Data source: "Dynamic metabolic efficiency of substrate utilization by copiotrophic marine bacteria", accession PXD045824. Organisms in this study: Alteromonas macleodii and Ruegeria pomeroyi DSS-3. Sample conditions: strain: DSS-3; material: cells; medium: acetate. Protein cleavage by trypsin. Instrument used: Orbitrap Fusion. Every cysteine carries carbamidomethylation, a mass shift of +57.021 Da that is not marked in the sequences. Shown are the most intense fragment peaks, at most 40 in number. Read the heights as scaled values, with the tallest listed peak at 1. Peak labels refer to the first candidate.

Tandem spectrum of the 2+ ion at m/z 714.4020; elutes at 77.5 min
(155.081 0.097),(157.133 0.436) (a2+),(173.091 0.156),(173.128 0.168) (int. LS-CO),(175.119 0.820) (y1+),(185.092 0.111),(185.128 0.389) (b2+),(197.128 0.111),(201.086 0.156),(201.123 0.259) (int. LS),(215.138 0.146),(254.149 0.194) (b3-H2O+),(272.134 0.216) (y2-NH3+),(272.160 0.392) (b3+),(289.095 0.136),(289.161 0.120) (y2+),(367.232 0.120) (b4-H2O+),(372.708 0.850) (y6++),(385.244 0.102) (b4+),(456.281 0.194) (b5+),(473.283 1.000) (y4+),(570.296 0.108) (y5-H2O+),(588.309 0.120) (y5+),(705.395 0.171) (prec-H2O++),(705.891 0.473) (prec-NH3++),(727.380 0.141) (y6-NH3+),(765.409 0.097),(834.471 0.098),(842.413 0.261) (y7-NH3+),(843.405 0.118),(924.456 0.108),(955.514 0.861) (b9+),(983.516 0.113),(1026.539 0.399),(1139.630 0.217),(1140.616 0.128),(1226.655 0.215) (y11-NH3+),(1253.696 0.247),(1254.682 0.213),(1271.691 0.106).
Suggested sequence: ALSLAIDRDAINR
How sure: 99%
PTMs: none; Elemental formula: C60H106N20O20; Explained intensity: 73%; Cleavages seen: 9 of 12; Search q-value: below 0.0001; Residues the ladder does not order: A1-L2, I6-D7, A10-I11